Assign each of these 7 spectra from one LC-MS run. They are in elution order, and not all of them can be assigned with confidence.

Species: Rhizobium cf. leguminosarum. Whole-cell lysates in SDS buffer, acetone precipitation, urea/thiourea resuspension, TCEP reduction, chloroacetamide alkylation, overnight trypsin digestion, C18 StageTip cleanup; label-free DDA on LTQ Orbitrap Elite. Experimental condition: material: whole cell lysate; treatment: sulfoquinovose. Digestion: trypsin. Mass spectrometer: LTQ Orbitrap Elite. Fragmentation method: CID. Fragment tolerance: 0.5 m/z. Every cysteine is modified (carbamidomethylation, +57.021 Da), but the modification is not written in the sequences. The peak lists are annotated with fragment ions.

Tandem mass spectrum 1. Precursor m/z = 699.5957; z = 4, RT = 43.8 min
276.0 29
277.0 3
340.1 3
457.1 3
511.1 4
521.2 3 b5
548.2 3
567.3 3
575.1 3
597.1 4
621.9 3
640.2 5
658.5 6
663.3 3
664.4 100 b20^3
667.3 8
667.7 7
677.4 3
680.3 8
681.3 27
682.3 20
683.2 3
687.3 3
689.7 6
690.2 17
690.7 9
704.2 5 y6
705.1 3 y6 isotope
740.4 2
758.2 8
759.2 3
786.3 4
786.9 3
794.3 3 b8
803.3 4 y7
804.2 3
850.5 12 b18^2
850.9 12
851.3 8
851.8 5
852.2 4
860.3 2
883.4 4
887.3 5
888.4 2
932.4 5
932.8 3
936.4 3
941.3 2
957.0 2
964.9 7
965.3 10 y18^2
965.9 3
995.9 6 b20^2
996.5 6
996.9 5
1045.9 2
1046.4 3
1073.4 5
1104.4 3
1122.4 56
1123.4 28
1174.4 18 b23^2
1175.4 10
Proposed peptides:
#1 HANVVSGEAGGITQHIGAYQVEQN[Deamidated]GQK selected as M+2 [80%]

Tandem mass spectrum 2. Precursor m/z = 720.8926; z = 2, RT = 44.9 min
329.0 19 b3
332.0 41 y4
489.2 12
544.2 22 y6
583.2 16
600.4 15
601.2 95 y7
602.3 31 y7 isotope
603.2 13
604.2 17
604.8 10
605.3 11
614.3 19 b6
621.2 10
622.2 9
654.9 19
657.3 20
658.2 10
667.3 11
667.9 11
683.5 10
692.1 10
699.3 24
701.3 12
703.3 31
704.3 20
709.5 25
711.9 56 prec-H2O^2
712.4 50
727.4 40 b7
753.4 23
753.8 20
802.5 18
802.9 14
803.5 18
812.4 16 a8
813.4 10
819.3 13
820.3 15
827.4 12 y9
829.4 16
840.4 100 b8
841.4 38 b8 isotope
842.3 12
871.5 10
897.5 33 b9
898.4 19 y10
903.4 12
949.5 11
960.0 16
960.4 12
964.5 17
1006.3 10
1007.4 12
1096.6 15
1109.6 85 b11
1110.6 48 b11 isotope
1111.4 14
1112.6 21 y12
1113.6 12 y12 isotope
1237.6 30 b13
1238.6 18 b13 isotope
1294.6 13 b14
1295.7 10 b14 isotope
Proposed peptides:
#1 RGDITALIGPN[Deamidated]GAGK [99%]
Molecular formula: C61H105N19O21
Error: -1.8 ppm
Residues whose order the peaks leave open: R1-D3, I4-T5, P10-N11, G12-A13

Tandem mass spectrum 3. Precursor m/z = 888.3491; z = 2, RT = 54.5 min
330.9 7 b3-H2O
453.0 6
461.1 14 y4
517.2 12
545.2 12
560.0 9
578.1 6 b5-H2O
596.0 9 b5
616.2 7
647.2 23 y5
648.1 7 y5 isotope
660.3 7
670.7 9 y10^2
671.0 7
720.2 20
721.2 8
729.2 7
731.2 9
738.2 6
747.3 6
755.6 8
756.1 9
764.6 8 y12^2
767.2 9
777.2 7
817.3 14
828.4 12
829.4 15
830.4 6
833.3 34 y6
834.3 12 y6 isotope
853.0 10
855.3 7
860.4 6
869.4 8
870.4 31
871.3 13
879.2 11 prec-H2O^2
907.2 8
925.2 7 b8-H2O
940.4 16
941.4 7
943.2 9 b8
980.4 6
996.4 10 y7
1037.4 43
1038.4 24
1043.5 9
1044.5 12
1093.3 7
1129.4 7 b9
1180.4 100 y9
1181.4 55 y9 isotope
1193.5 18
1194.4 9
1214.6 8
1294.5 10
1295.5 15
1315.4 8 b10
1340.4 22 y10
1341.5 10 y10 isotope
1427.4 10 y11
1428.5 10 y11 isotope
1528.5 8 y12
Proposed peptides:
#1 CSTSCPSYWWNGDR [99%]
Molecular formula: C75H102N22O25S2
Error: +0.5 ppm
Residues whose order the peaks leave open: C1-S2, P6-S7, N11-R14

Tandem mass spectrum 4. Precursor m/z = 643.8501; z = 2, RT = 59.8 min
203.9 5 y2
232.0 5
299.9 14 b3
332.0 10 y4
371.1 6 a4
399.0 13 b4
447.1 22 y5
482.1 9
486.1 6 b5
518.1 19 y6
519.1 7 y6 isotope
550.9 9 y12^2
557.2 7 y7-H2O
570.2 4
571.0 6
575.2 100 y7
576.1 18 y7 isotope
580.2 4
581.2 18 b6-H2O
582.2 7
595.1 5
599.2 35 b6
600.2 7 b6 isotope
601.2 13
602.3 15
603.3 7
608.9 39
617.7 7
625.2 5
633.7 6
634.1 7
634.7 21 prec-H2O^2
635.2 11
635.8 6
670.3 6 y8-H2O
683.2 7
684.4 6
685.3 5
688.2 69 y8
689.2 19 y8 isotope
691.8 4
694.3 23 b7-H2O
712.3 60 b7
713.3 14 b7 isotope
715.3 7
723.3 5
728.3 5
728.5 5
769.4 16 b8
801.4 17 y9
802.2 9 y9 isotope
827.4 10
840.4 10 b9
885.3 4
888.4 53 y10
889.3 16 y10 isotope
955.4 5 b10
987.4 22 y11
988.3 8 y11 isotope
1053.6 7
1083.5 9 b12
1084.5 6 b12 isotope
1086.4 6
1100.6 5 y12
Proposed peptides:
#1 GEIVSLIGAN[Deamidated]GAGK [99%]
Molecular formula: C55H95N15O20
Error: -1.7 ppm
Residues whose order the peaks leave open: G1-E2, G11-A12, G13-K14

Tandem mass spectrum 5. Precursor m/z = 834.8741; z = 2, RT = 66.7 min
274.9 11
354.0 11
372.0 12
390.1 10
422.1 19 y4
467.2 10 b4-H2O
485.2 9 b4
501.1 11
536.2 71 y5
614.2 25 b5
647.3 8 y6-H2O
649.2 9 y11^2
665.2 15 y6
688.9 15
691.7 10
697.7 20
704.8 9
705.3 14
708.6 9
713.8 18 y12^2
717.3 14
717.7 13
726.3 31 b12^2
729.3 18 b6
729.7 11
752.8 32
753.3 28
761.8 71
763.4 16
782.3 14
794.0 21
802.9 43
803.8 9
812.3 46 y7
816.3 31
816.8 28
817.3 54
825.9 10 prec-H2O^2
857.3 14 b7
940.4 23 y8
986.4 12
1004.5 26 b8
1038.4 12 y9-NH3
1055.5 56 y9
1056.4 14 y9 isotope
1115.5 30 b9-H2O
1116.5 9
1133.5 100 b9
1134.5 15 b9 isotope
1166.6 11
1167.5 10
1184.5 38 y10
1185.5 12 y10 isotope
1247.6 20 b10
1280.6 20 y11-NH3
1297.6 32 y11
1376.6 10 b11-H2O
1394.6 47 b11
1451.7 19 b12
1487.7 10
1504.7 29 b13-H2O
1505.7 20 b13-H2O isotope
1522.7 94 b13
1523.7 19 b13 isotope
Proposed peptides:
#1 EIELEDKFENM[Oxidation]GAQ [99%]
Molecular formula: C70H109N17O28S
Error: -0.7 ppm
Residues whose order the peaks leave open: E1-I2

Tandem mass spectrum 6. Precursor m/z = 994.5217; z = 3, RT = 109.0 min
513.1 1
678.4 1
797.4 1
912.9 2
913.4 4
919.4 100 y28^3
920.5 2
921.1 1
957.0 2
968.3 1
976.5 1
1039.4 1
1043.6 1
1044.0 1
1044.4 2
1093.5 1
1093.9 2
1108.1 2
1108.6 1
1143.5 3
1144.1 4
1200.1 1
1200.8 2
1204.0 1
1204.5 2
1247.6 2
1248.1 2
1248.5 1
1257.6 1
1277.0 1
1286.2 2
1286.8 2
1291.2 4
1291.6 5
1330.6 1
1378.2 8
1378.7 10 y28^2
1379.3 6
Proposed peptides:
#1 LLPSGDIAEGDVILGLASSGVHSN[Deamidated]GFSLVR [65%]

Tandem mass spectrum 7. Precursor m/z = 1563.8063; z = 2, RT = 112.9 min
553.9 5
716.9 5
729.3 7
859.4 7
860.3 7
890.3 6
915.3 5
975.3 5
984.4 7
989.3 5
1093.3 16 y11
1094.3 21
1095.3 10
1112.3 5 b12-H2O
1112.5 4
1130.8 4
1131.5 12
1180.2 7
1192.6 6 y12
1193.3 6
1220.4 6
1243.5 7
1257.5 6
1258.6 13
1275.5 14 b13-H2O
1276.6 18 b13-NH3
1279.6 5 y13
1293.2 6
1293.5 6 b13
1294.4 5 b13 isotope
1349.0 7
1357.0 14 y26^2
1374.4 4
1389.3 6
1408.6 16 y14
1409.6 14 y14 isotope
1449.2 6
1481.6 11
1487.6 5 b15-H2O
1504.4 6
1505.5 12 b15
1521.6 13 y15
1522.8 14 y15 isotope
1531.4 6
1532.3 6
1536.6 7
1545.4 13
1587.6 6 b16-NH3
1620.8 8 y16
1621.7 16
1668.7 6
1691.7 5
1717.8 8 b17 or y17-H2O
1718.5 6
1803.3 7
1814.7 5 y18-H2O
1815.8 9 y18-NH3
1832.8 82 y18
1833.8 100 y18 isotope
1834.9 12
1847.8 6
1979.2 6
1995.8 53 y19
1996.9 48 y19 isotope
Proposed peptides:
#1 LGGADFLGQGTLYPDVIESVSFTGGPSVTIK selected as M+1 [90%]
Molecular formula: C142H221N33O46
Residues whose order the peaks leave open: L1-D5, F6-L12, P14-D15, S21-K31